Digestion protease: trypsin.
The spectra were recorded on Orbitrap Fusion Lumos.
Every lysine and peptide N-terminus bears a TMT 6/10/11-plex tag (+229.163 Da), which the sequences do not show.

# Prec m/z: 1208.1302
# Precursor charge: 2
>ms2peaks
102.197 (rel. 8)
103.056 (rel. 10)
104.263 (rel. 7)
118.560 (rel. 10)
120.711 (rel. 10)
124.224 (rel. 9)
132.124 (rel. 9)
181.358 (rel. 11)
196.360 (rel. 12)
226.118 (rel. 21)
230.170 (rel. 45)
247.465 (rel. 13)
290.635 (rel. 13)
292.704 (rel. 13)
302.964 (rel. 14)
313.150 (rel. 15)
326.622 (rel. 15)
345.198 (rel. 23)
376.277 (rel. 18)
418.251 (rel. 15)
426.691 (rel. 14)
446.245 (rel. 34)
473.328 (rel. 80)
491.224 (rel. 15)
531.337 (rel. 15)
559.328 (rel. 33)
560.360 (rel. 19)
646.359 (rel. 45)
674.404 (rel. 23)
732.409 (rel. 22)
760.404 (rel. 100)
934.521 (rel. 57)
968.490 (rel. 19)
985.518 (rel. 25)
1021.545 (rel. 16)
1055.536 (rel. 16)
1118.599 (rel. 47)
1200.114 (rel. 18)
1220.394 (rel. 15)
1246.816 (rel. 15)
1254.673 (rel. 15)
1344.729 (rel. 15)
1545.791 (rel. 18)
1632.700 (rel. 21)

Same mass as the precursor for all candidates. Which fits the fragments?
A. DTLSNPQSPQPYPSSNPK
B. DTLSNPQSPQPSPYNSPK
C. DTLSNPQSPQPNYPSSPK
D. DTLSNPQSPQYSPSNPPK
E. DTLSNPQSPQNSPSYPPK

Option: B; peptide: DTLSNPQSPQPSPYNSPK.

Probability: 99%
Annotated peaks: 376.28 [y1], 473.33 [y2], 560.36 [y3], 674.40 [y4], 934.52 [y6], 1021.55 [y7], 1118.60 [y8], 345.20 [b1], 446.25 [b2], 559.33 [b3], 646.36 [b4], 760.40 [b5], 985.52 [b7], 968.49 [b7-NH3], 418.25 [a2], 531.34 [a3], 732.41 [a5], 226.12 [internal-PQ], 313.15 [internal-PQS], 230.17 [tag ion]